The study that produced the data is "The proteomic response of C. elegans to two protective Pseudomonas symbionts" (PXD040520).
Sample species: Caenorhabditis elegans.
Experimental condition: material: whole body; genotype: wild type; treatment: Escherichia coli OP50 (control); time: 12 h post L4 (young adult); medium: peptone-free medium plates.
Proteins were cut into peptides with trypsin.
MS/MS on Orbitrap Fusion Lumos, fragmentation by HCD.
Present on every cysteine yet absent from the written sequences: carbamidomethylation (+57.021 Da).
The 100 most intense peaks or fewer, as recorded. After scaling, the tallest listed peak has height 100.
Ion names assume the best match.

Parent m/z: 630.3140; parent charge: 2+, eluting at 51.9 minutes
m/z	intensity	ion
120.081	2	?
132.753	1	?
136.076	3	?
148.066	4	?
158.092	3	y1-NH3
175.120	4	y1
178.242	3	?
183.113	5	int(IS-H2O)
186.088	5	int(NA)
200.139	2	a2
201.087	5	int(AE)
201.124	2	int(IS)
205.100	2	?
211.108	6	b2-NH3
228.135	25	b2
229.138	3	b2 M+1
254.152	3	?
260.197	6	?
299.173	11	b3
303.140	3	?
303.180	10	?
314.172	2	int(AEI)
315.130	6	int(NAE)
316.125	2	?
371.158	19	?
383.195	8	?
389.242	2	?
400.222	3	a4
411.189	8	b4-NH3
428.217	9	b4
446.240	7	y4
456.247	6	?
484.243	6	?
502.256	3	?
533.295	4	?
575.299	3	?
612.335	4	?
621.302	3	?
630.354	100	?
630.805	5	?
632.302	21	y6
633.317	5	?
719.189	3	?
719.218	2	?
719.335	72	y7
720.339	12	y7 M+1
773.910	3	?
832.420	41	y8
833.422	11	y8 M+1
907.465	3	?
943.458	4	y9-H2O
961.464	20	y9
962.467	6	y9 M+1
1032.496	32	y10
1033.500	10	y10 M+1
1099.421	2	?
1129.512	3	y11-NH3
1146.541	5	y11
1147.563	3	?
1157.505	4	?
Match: LNAEISGEAAER
How sure: very strong, 99%
Chemical formula: C51H86N16O21; Calculated monoisotopic mass: 1258.6153 Da; Matched intensity: 60%; Backbone bonds with an ion: 8 of 11; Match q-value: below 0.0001; From protein: DNA-directed RNA polymerases I and III subunit RPAC1 (rpac-40, Q9UAY9); Protein's organism: Caenorhabditis elegans; Residues whose order the peaks leave open: G7-E8, A9-E11